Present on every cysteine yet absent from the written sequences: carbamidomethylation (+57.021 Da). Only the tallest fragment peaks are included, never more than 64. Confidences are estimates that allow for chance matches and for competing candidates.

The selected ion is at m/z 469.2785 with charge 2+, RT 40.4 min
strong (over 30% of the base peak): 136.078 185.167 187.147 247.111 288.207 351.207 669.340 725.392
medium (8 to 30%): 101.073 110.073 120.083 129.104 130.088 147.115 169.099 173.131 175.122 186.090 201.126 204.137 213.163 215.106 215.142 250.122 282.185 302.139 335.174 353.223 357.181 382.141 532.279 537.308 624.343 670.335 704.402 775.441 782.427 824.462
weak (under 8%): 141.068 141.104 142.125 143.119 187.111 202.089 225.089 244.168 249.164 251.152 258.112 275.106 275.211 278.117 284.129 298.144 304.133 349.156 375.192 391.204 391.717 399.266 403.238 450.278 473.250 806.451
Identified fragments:
147.115 → y1
204.137 → y2
351.207 → y3
450.278 → y4
537.308 → y5
624.343 → y6
725.392 → y7
824.462 → y8
213.163 → b2
129.104 → y1-18
130.088 → y1-17
187.111 → y2-17
806.451 → y8-18
185.167 → a2
375.192 → internal VTSS
391.204 → internal SVFG
120.083 → immonium F
Possible peptides:
* IVTSSVFGK, 99%
PTMs: none | Elemental formula: C43H72N10O13 | Monoisotopic mass: 936.5280 Da | Backbone bonds with an ion: 8 of 8 | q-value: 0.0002 | Protein: LssY C-terminal domain-containing protein (RAK27_10025, A0AAW9JTV0) | Residues: 122-130 | Measured neutral mass: 936.542 Da | Order taken from the database: none

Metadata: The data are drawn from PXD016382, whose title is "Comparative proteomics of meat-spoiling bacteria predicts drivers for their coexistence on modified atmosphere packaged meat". Recorded for this sample: material: bacterial cells; medium: meat simulation medium; time: exponential growth phase. The peptides result from digestion with trypsin. Tandem mass spectra were obtained on Q Exactive HF-X by means of HCD fragmentation.